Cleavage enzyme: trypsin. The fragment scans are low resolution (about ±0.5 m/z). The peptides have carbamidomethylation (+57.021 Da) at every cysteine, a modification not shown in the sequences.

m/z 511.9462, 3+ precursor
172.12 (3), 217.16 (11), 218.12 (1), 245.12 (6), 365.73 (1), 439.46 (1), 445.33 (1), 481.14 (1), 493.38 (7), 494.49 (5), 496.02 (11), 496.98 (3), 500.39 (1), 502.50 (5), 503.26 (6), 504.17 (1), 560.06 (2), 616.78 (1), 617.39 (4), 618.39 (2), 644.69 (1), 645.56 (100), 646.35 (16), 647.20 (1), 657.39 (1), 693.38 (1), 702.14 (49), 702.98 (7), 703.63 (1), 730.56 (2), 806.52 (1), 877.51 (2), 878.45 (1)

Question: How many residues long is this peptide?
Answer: The peptide is 13 residues long.

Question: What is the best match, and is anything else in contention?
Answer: MLGNIQFIGHLYK - near certain

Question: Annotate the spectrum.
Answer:
- y5, 617.39
- y7, 877.51
- y8^2, 503.26
- y9^2, 560.06
- y11^2, 645.56
- y12^2, 702.14
- b2, 245.12
- b6, 657.39
- a2, 217.16
- y5 13C, 618.39
- y7 13C, 878.45

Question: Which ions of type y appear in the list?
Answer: y5, y7, y8, y9, y11 and y12.

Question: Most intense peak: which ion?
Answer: The peak at m/z 645.56 belongs to y11^2, i.e. the last 11 residues (GNIQFIGHLYK), charge 2+.